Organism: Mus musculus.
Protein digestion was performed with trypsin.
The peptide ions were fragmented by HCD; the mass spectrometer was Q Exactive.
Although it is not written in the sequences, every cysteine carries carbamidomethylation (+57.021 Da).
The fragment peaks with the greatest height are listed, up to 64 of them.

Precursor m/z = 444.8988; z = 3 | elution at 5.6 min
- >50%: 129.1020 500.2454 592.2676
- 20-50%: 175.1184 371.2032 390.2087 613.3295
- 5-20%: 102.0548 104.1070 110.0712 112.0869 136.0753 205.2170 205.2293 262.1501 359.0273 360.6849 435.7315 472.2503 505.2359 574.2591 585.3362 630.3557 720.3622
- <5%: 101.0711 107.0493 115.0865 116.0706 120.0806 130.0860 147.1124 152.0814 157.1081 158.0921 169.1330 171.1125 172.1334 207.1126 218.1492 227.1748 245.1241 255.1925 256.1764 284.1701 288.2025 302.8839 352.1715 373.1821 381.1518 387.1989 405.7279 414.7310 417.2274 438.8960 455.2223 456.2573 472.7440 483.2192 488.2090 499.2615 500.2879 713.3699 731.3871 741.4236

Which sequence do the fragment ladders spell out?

The neutral mass is 1331.675 Da for the 3+ precursor at m/z 444.8988.

y series read C-terminus first; origin at water plus a proton (19.018):
y1 175.1184: +156.1006 = R
y2 262.1501: +87.0317 = S
y3 390.2087: +128.0586 = Q
y4 505.2359: +115.0272 = D
y5 592.2676: +87.0317 = S
y6 720.3622: +128.0946 = K
The last y ion falls 612.32 short of MH+, which corresponds to an open gap

Reading the b ions from the N-terminus, with a proton (1.007) as the start:
b2 256.1764: +255.1691 = a gap (could be R + V, in either order)
b3 371.2032: +115.0268 = D
b4 500.2454: +129.0422 = a mass that would fit E
b5 613.3295: +113.0841 = L/I
b6 741.4236: +128.0941 = K

The steps fix <255.1691>D<129.0422>LKSDQSR, where a mass stands for residues that they leave open. Any L could be I.

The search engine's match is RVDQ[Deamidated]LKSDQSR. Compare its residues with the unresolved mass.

RV accounts for the 255.1691 gap (calc. 255.170).
Q[Deamidated] accounts for the 129.0422 gap (calc. 129.043).
Its calculated mass is 1331.679 Da, and the precursor gives 1331.675.

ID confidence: near certain
Annotation: 101.07: Imm-Q; 112.09: Imm-R-NH3; 120.08: b2-NH3(2+); 157.11: y1-H2O; 158.09: y1-NH3; 175.12: y1; 245.12: y2-NH3; 256.18: b2; 262.15: y2; 352.17: y6-NH3(2+); 360.68: y6(2+); 371.20: b3; 373.18: y3-NH3; 390.21: y3; 405.73: b7-H2O(2+); 414.73: b7(2+); 417.23: y7(2+); 438.90: parent-H2O(3+); 472.25: b8(2+); 472.74: y8-H2O(2+); 483.22: b4-NH3; 488.21: y4-NH3; 500.25: b4; 505.24: y4; 574.26: y5-H2O; 585.34: a5; 592.27: y5; 613.33: b5; 720.36: y6; 741.42: b6